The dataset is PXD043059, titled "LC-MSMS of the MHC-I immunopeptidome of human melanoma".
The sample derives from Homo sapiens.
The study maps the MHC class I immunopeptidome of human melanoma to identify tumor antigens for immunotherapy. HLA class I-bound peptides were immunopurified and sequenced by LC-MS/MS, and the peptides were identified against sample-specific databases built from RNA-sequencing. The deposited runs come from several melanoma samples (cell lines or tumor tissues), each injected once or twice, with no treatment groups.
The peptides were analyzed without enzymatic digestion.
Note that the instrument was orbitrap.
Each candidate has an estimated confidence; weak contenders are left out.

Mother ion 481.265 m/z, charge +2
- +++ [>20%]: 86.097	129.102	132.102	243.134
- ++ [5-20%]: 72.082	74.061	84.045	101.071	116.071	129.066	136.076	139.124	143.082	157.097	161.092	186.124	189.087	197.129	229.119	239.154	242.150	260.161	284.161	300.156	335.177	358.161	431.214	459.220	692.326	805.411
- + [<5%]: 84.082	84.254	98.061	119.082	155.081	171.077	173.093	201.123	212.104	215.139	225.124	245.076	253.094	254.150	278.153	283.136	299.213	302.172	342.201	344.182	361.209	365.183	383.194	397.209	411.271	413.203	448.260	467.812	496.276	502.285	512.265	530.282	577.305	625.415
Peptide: STIEVATQL [0.99]
Mods: none
Theoretical neutral mass: 960.5128 Da
Explained intensity: 64%
Backbone bonds with an ion: 7 of 8
Protein match: Rap guanine nucleotide exchange factor 6 (RAPGEF6, Q8TEU7)
Species: Homo sapiens
Residues whose order the peaks leave open: S1-T2
Annotated peaks:
72.082: Imm-V
74.061: Imm-T
84.045: Imm-E-H2O
86.097: Imm-L/I
101.071: Imm-Q
132.102: y(1)
155.081: int. AT-H2O
161.092: a(2)
171.077: b(2)-H2O
173.093: int. AT
189.087: b(2)
197.129: int. TI-H2O
201.123: int. EV-CO
215.139: int. TI
229.119: int. EV
242.150: y(2)-H2O
243.134: y(2)-NH3
260.161: y(2)
284.161: b(3)-H2O
300.156: int. EVA
302.172: b(3)
342.201: int. IEV
344.182: y(3)-NH3
361.209: y(3)
413.203: b(4)-H2O
431.214: b(4)
502.285: a(5)
530.282: b(5)